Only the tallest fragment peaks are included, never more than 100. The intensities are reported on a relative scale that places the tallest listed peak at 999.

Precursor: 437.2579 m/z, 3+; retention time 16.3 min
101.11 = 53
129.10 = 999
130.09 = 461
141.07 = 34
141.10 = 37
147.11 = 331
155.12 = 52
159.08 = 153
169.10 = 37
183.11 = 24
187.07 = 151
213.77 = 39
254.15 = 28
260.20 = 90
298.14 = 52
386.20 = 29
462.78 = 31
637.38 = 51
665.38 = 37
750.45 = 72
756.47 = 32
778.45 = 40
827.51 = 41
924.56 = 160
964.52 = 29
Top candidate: KADAPASRPGVLK, probable
Mods: none
Theoretical neutral mass: 1308.7514 Da
Mass error: +0.4 ppm
Cleavages seen: 5 of 12
Measured neutral mass: 1308.752 Da
Order not fixed by the main ion series: K1-A4, S7-V11
Fragment matches: y1+ at 147.11, y2+ at 260.20, y7+ at 756.47, y8+ at 827.51, y9+ at 924.56, y9++ at 462.78, b4+ at 386.20, y1-H2O+ at 129.10, y1-NH3+ at 130.09, b2-NH3+ at 183.11, b3-NH3+ at 298.14, a1+ at 101.11, int. AS-H2O at 141.07, int. AP-CO at 141.10, int. AS at 159.08, int. AP at 169.10, int. AD at 187.07, int. PGV at 254.15

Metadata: The sample was prepared from Microbacterium sp. LEw-1055. Sample details: strain: Viu22. The peptides result from digestion with trypsin. The peptides were measured on Q Exactive HF.